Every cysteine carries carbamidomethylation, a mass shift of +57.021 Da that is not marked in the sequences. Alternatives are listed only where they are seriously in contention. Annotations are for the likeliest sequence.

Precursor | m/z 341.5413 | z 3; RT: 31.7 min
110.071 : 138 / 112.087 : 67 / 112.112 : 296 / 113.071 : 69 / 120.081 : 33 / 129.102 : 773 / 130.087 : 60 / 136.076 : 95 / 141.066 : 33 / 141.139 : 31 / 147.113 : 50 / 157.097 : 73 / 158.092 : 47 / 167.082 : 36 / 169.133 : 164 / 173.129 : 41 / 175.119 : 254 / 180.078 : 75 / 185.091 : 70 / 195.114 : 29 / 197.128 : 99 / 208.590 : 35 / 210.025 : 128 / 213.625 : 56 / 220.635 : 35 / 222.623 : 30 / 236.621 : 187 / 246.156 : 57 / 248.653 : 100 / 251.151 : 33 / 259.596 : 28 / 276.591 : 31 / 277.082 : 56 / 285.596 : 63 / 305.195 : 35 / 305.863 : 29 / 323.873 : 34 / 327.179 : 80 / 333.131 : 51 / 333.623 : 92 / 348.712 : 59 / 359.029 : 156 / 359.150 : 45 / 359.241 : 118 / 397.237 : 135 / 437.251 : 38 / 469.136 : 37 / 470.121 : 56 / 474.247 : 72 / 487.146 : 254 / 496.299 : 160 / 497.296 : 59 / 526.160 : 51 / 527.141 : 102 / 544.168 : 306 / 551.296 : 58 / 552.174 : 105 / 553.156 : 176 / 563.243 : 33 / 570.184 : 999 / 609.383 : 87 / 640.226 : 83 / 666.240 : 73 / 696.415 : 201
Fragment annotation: 110.07 -> imm H | 112.09 -> imm R-17 | 158.09 -> y1-17 | 175.12 -> y1 | 246.16 -> y2 | 248.65 -> y4^2 | 305.20 -> y5^2 | 348.71 -> y6^2 | 359.24 -> y3 | 397.24 -> y7^2 | 496.30 -> y4 | 609.38 -> y5 | 696.42 -> y6
Proposed peptides:
  TKPSLHIAR | 99%
PTMs: none
Mass error: -1.2 ppm
Intensity explained: 20%
Backbone bonds with an ion: 7 of 8
Species: Bombyx mori
Measured neutral mass: 1021.602 Da

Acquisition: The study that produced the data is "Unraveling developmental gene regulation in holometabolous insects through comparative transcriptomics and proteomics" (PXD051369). Source organism: Bombyx mori. The enzyme used for digestion was trypsin. Precursors were fragmented using HCD; instrument: Orbitrap Exploris 480.